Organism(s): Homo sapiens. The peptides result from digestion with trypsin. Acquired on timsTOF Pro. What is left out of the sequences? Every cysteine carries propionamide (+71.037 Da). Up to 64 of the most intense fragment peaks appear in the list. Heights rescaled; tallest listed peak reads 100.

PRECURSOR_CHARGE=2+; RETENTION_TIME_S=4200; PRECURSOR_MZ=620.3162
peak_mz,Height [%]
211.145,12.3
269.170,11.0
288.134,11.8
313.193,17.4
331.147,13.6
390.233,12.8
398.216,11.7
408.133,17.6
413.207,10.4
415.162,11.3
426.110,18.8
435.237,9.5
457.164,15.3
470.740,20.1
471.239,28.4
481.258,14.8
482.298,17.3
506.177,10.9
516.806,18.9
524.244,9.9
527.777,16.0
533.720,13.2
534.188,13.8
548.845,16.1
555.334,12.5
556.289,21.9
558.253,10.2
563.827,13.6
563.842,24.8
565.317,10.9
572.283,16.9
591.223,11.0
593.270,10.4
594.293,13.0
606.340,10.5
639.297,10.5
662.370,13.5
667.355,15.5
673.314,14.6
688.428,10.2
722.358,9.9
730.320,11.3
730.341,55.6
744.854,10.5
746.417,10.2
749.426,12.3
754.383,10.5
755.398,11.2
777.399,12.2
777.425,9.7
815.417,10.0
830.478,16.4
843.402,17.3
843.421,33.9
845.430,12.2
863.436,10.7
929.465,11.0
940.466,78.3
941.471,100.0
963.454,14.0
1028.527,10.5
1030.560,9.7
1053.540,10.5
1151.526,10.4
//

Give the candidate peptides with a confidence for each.
GELPLCYFAR
Estimated confidence: secure, 99%

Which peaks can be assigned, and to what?
940.466 y7; 730.341 y5; 843.421 y6; 556.289 y4; 470.740 y7^2; 1053.540 y8

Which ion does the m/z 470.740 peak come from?
The peak at m/z 470.740 is y7^2: the last 7 residues (PLCYFAR), charge 2+.

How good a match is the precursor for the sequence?
With a calculated m/z of 620.3132, the error comes to +4.9 ppm.

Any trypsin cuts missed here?
None present.